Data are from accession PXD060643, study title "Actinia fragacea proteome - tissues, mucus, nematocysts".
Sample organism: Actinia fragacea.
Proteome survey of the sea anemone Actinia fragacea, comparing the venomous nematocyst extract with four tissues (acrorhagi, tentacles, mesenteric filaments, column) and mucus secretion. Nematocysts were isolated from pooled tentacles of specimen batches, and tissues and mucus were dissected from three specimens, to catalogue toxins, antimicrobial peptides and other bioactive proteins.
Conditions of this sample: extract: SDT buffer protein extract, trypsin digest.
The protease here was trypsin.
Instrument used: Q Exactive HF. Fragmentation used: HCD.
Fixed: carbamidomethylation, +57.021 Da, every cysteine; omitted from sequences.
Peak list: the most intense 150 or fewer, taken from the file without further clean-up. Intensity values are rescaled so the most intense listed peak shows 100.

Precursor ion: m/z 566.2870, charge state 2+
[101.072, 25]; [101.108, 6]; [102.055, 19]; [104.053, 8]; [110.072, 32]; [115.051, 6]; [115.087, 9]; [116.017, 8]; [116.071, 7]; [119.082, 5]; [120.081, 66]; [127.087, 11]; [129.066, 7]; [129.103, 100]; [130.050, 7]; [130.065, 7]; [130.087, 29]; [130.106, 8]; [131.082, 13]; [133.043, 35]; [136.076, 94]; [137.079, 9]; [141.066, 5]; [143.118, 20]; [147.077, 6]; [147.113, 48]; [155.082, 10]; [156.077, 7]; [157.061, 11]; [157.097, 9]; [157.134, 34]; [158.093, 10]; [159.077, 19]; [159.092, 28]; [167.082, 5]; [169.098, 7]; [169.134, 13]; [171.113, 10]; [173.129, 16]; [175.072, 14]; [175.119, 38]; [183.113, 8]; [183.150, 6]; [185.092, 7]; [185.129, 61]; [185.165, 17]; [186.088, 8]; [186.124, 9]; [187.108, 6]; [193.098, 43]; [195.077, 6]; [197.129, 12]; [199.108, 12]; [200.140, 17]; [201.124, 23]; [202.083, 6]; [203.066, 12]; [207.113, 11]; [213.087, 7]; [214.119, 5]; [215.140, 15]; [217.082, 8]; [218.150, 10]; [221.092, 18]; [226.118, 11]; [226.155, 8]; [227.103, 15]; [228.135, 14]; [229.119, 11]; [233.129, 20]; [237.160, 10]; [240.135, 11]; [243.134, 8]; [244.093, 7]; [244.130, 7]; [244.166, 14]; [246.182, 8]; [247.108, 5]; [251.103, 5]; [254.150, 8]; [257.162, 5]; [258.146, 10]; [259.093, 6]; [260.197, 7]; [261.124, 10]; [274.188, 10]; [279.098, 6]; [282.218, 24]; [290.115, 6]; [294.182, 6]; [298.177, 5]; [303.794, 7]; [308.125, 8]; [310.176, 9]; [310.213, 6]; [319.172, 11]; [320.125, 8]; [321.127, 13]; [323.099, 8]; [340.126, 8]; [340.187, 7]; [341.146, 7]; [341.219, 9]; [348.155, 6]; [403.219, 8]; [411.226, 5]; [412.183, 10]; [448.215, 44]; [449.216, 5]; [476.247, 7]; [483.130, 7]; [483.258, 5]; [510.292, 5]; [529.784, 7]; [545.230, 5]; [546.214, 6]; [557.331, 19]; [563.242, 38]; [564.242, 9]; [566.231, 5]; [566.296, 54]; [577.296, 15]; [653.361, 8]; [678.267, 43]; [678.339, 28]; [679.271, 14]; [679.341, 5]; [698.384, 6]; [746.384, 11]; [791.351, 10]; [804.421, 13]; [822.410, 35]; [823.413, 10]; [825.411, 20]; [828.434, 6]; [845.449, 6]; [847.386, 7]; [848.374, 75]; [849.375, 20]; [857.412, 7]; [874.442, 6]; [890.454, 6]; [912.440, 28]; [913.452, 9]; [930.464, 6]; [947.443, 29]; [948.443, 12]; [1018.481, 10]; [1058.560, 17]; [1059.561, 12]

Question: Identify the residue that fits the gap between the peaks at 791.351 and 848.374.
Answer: The interval measures 57.023 and matches glycine (G), residue mass 57.021.

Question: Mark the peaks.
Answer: y1+ (175.119), y3+ (319.172), y4+ (448.215), y5+ (563.242), y6+ (678.267), y7+ (791.351), y8+ (848.374), y9+ (947.443), y10+ (1018.481), b2+ (185.129), b4+ (341.219), y1-NH3+ (158.093), y5-H2O+ (545.230), y5-NH3+ (546.214), a2+ (157.134), internal AVG (228.135), immonium E (102.055), y4+ 13C (449.216), y5+ 13C (564.242), y6+ 13C (679.271), y8+ 13C (849.375), y9+ 13C (948.443)

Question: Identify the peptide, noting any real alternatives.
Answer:
* IAVGIDN[Deamidated]ESGR | 0.99

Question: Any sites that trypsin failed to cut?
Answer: Zero.

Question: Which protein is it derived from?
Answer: DELTA-actitoxin-Afr1e (A0A515MEM9), residues 33 to 43.

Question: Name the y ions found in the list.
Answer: y1, y3, y4, y5, y6, y7, y8, y9 and y10.